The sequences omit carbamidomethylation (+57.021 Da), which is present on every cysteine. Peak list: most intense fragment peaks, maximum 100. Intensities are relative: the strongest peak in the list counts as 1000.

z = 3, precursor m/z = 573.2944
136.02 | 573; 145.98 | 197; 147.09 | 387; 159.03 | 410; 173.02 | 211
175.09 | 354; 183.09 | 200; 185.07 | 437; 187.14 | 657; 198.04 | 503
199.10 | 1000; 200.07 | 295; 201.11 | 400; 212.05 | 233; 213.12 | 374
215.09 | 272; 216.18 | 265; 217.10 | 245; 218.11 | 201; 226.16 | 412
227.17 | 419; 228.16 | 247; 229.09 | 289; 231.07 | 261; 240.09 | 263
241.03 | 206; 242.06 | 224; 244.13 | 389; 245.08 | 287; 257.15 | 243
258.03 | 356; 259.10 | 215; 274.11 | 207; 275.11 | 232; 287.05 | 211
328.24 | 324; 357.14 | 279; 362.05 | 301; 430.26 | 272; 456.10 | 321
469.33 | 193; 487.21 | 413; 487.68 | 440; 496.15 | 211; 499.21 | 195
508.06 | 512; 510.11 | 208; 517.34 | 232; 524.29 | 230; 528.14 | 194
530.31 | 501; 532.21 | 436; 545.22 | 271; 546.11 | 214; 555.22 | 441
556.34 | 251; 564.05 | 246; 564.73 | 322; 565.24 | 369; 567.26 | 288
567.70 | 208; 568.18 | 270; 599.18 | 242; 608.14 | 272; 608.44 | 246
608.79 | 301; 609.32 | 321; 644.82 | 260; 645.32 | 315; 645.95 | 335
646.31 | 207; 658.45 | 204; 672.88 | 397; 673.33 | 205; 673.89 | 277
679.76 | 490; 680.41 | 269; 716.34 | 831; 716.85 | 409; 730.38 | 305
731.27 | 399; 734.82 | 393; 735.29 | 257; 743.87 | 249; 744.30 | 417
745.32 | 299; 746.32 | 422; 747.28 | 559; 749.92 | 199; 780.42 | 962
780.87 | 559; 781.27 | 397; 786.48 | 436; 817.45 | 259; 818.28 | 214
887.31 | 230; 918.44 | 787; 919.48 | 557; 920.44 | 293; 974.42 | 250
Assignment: QKTACGAPSGICLQVK (95%)
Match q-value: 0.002
Protein match: Integrin alpha-6 (ITGA6, P23229)
Measured neutral mass: 1716.861 Da
Order not fixed by the main ion series: Q1-K2, T3-A4, G6-S9, G10-C12, Q14-V15
Annotated peaks:
- y1, 147.09
- y4, 487.21
- y7, 817.45
- y11^2, 565.24
- y12^2, 645.32
- y14^2, 731.27
- b2, 257.15
- b4^2, 215.09
- b13^2, 672.88
- b15^2, 786.48
- y3-NH3, 357.14
- b2-NH3, 240.09
- a2 or y2-NH3, 229.09
- parent-H2O^3, 567.26

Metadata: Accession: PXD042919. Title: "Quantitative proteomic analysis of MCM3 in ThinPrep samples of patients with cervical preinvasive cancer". The biological source of the sample is Homo sapiens. Sample conditions: material: cervical cytology cells (ThinPrep liquid-based sample); method: Orbitrap Fusion Lumos, DDA. Peptides were produced with trypsin as the protease. MS2 resolution: low (0.5 m/z tolerance).